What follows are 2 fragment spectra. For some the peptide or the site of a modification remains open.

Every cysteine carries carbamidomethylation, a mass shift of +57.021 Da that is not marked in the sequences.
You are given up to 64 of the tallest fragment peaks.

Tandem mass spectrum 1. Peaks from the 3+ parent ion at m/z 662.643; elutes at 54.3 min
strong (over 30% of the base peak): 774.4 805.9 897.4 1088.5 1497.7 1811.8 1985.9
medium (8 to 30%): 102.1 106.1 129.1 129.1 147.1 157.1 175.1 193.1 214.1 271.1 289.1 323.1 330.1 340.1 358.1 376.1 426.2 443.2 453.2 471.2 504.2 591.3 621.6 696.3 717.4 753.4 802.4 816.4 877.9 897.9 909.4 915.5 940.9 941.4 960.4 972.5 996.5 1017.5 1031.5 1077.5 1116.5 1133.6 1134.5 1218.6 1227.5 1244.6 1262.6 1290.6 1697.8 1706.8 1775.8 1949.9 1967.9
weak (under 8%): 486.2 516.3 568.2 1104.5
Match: RS(ph)PSSTSLSATSGPTISGGR (prob. 25%); or RSPSSTSLS(ph)ATSGPTISGGR (prob. 25%); or RSPS(ph)STSLSATSGPTISGGR (prob. 15%); or RSPSS(ph)TSLSATSGPTISGGR (prob. 5%)
The fragments leave the site open.
Peak assignments (top candidate): 129.1: a1+; 157.1: y1-H2O+; 175.1: y1+; 214.1: y2-H2O+; 271.1: y3-H2O+; 289.1: y3+; 323.1: b3-H3PO4+; 358.1: y4-H2O+; 376.1: y4+; 443.2: b9-H3PO4++; 471.2: y5-H2O+; 621.6: b12++; 696.3: b6+; 774.4: y17-H2O++; 805.9: b16++; 877.9: b18++; 897.4: b19-H2O++; 915.5: y19++ or y10-NH3+; 1290.6: y14+; 1497.7: b15+; 1697.8: b17+; 1811.8: b19+

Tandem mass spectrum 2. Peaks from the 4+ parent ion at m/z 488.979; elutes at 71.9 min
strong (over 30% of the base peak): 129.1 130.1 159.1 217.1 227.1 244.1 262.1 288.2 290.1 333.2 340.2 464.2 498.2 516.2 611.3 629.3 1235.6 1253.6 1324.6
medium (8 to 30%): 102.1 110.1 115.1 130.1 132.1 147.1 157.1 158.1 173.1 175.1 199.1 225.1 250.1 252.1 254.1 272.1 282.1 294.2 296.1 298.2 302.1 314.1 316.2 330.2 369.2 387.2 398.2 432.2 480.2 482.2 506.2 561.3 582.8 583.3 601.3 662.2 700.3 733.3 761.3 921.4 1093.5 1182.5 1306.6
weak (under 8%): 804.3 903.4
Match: GIMDVLAEM(ox)MNAIDGNNK via the M+1 peak (prob. 90%)
PTMs: oxidation on M9; Formula: C79H134N22O29S3; Explained intensity: 25%; Backbone bonds with an ion: 7 of 17; Stretches of unproven order: G1-M3, D4-V5, E8-N11, A12-D14, G15-N17
Peak assignments: 129.1: y1-H2O+; 147.1: y1+; 302.1: b3+; 432.2: y4+; 498.2: b5-H2O+; 516.2: b5+; 601.3: a6+; 611.3: b11++; 629.3: b6+; 662.2: y12++; 700.3: b7+; 761.3: b14++; 903.4: b17++

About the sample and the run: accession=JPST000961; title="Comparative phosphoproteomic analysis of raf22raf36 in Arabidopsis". The biological source of the sample is Arabidopsis thaliana. The study examines how the Raf-like kinases Raf36 and Raf22, which act downstream of SnRK2 kinases, shape abscisic acid (ABA) signalling in Arabidopsis. Phosphoproteomes of wild-type and raf22raf36-1 double mutant plants were compared to find proteins phosphorylated downstream of these kinases. Digestion: trypsin. MS instrument: TripleTOF 5600. Fragment tolerance: 0.5 m/z.